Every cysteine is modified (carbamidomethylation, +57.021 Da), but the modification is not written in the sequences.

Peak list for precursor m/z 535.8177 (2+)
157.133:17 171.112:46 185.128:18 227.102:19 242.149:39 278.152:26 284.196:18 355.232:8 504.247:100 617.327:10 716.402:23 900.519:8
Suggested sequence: AVALVIPEMK, high
Modifications: none | Precursor mass error: +0.3 ppm | Explained intensity: 100% | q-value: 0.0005
Annotation: [(157.133, "int. AL-CO"), (171.112, "b2"), (185.128, "int. AL"), (227.102, "int. PE"), (242.149, "b3"), (278.152, "y2"), (284.196, "int. VAL"), (355.232, "b4"), (504.247, "y4"), (617.327, "y5"), (716.402, "y6"), (900.519, "y8")]

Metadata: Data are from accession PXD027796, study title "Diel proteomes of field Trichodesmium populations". Experimental condition: organism: Trichodesmium; material: colonies of mixed morphology; setting: open ocean surface, subtropical Atlantic; extract: SDS protein extract, tryptic digest. The proteins underwent trypsin digestion. Acquisition instrument: Q Exactive HF.